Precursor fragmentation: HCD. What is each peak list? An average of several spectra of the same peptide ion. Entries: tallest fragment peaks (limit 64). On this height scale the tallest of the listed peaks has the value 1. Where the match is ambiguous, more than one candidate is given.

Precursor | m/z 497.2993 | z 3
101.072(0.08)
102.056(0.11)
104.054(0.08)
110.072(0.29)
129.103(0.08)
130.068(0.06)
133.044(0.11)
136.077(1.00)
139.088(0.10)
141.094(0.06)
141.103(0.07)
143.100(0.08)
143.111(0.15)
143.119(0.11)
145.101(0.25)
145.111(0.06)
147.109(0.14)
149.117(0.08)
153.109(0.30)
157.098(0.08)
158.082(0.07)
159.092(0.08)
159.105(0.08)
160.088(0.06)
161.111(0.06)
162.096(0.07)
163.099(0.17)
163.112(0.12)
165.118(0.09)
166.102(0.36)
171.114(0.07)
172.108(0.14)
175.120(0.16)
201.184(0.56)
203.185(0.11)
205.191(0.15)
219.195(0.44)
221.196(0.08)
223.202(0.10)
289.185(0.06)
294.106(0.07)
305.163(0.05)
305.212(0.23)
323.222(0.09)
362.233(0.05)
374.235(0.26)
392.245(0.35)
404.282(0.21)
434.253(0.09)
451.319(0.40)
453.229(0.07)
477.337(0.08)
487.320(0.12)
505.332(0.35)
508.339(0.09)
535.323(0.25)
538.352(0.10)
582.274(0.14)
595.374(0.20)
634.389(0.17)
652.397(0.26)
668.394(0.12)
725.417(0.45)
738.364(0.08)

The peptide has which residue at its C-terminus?
K = lysine.

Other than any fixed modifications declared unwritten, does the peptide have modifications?
Yes - an iTRAQ 8-plex tag on the N-terminus and an iTRAQ 8-plex tag on K9.

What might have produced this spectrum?
[+304.2054]-SLYGLGGSK[+304.2054] 99%

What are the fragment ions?
  136.08 imm(Y)
  289.19 y3-H2O²⁺
  305.21 intact tag
  374.24 y5-H2O²⁺
  392.25 b1
  451.32 y1
  477.34 a2
  487.32 b2-H2O
  505.33 b2
  538.35 y2
  595.37 y3
  634.39 y4-H2O
  652.40 y4
  668.39 b3
  725.42 b4

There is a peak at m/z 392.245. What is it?
The peak at m/z 392.245 is assigned to b1, which represents the first residue (S), charge 1+.